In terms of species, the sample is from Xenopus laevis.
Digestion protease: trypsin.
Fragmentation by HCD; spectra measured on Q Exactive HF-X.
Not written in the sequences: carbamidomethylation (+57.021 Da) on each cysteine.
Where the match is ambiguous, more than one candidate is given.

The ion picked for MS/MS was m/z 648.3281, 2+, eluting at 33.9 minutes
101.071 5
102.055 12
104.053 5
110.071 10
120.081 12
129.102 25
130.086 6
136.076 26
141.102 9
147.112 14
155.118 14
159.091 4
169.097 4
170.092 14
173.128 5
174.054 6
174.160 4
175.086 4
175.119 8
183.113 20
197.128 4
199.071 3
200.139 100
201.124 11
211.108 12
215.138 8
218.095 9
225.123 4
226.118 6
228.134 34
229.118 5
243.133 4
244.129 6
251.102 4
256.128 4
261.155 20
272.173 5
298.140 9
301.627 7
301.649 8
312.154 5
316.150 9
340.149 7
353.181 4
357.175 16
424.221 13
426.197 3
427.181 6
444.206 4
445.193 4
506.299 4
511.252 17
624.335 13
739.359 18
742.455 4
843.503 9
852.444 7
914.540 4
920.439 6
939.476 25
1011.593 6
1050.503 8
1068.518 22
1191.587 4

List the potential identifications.
  NLESIDLSYNK 99%

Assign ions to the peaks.
a2 at 200.139, b2 at 228.134, imm. Y at 136.076, y8 at 939.476, y1-H2O at 129.102, y9 at 1068.518, internal-SI-H2O at 183.113, y2 at 261.155, y6 at 739.359, y4 at 511.252, b3 at 357.175, y1 at 147.112, y5 at 624.335, y3 at 424.221, b2-NH3 at 211.108, imm. E at 102.055, internal-SI at 201.124, internal-SID at 316.150, internal-SID-H2O at 298.140, y9-H2O at 1050.503, internal-LE-CO at 215.138, b3-NH3 at 340.149, y7 at 852.444, y1-NH3 at 130.086, y2-NH3 at 244.129, b4-NH3 at 427.181, internal-ID at 229.118, internal-SI-CO at 173.128, internal-SY at 251.102, internal-ESID at 445.193, b4 at 444.206, internal-LE-H2O at 225.123, internal-LE at 243.133, b4-H2O at 426.197

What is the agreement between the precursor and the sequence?
Using the theoretical m/z of 648.3275, one obtains an error of +0.9 ppm.